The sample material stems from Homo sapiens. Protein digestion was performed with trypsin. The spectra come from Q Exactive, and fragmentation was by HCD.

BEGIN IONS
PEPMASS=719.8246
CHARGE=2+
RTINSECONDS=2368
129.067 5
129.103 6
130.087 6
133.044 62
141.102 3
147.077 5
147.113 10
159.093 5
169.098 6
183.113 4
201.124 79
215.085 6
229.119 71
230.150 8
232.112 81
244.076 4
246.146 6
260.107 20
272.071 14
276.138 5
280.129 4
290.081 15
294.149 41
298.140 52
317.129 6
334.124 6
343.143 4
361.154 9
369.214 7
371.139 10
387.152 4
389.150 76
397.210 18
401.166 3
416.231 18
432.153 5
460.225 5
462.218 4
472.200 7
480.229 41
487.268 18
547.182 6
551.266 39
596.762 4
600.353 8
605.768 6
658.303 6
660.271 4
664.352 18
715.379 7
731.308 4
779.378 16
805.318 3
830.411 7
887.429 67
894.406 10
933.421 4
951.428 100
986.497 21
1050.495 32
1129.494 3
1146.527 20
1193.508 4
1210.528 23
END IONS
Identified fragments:
  147.11 y1 +K
  294.15 y2 +M[Oxidation]
  480.23 y3 +W
  551.27 y4 +A
  664.35 y5 +I
  779.38 y6 +D
  894.41 y7 +D
  951.43 y8 +G
  1050.50 y9 +V
  1210.53 y10 +C[Carbamidomethyl]
  605.77 y10^2
  229.12 b2 +VE
  389.15 b3 +C[Carbamidomethyl]
  660.27 b6 +VGD
  129.10 y1-H2O
  130.09 y1-NH3
  230.15 y2-CH4SO
  276.14 y2-H2O
  416.23 y3-CH4SO
  462.22 y3-H2O
  487.27 y4-CH4SO
  600.35 y5-CH4SO
  715.38 y6-CH4SO
  830.41 y7-CH4SO
  887.43 y8-CH4SO
  933.42 y8-H2O
  986.50 y9-CH4SO
  1146.53 y10-CH4SO
  1193.51 y10-NH3
  596.76 y10-H2O^2
  371.14 b3-H2O
  201.12 a2
  361.15 a3
  232.11 int(C[Carbamidomethyl]V-CO)
  260.11 int(C[Carbamidomethyl]V)
  272.07 int(EC[Carbamidomethyl]-H2O)
  290.08 int(EC[Carbamidomethyl])
  317.13 int(C[Carbamidomethyl]VG)
  334.12 int(WM[Oxidation])
  387.15 int(VGDD)
  401.17 int(GDDI)
  432.15 int(C[Carbamidomethyl]VGD)
  133.04 immonium C(cam)
  159.09 immonium W
Peptide candidates:
1. VEC[Carbamidomethyl]VGDDIAWM[Oxidation]K 99%
Modifications: carbamidomethylation on C3 and oxidation on M11
Intensity explained: 86%
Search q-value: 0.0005
Protein's organism: Homo sapiens
Neutral mass: 1437.635 Da
Residues the ladder does not order: V1-E2